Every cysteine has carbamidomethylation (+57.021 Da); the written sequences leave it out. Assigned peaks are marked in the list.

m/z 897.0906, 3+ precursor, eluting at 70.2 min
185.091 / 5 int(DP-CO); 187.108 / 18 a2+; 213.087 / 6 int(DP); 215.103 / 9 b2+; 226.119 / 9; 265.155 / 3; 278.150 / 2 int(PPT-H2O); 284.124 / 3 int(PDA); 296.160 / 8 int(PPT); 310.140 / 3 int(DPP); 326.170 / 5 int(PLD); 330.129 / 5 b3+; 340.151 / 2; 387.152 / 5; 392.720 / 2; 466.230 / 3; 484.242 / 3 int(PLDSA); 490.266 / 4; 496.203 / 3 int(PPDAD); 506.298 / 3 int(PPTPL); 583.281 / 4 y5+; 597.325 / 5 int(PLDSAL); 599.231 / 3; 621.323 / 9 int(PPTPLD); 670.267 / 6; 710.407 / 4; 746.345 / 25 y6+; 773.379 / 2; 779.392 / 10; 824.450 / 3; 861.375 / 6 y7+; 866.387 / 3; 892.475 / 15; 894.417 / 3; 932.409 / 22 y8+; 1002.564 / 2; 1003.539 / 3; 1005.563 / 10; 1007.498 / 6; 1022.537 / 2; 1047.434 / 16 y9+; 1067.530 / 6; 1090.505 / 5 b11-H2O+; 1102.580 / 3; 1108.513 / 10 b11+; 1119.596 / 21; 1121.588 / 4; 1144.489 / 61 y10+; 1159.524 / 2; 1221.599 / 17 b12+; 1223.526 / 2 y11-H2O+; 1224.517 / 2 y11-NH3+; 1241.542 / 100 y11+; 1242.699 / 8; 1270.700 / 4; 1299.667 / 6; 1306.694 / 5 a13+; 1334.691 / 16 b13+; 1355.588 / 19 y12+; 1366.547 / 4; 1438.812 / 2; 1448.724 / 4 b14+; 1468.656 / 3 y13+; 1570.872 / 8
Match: DVDPPTPLDSALLNPPDADYSYSAR
Confidence: 0.99
Elemental formula: C118H177N29O43; Theoretical neutral mass: 2688.2555 Da; Error: -2.1 ppm; Matched intensity: 70%; Bond coverage: 12 of 24; From protein: Putative p30 dbc protein (G4VSY1); Protein positions: 176-200; Neutral mass: 2688.250 Da; Order not fixed by the main ion series: D1-V2, P4-A11, S21-R25
Likely interfering peptide: YM(ox)RPLLYNPGIPVPSSDPDAPQFV (3+), giving y2+ 265.155, y4+ 490.266, y7+ 773.379, b8+ 1067.530, y11+ 1159.524

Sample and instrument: The specimen is from Schistosoma mansoni. Sample details: material: esophageal fragment; time: adult, 45 days after mouse infection. Proteolysis: trypsin.